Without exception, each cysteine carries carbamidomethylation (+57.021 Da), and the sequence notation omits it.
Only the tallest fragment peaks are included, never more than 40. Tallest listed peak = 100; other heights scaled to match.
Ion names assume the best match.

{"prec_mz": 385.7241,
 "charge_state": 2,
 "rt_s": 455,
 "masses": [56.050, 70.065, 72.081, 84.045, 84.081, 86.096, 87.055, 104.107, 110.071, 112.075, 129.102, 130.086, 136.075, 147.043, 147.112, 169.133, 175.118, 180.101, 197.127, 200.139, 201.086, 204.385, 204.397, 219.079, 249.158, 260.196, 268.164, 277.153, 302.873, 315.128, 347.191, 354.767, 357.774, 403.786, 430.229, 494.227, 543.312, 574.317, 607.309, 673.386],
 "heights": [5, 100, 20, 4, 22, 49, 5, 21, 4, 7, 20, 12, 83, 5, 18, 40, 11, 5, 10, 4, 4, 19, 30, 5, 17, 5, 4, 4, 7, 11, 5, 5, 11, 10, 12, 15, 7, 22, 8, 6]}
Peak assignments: imm. P = 70.065 | imm. V = 72.081 | imm. E-H2O = 84.045 | imm. K-NH3 = 84.081 | imm. L/I = 86.096 | imm. N = 87.055 | y1-H2O = 129.102 | y1-NH3 = 130.086 | y1 = 147.112 | a2 = 169.133 | b2 = 197.127 | internal AE = 201.086 | y2 = 260.196 | b3 = 268.164 | internal AEN = 315.128 | b5-NH3 = 494.227 | y5 = 574.317 | b6-NH3 = 607.309 | y6 = 673.386
Match: PVAENIK, confident
Modifications: none
Formula: C34H59N9O11
Explained intensity: 58%
Bond coverage: 5 of 6
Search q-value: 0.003
Source protein: Ubiquinone biosynthesis O-methyltransferase, mitochondrial (Coq3, Q8BMS4)
Protein positions: 177-183
Neutral mass: 769.434 Da
Termini: one end was not made by the enzyme

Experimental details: Species: Mus musculus. Recorded for this sample: genotype: wild type; treatment: anti-DBT antibody pull-down. For digestion, trypsin was used. The mass spectrometer used was Q Exactive, with HCD as the fragmentation method.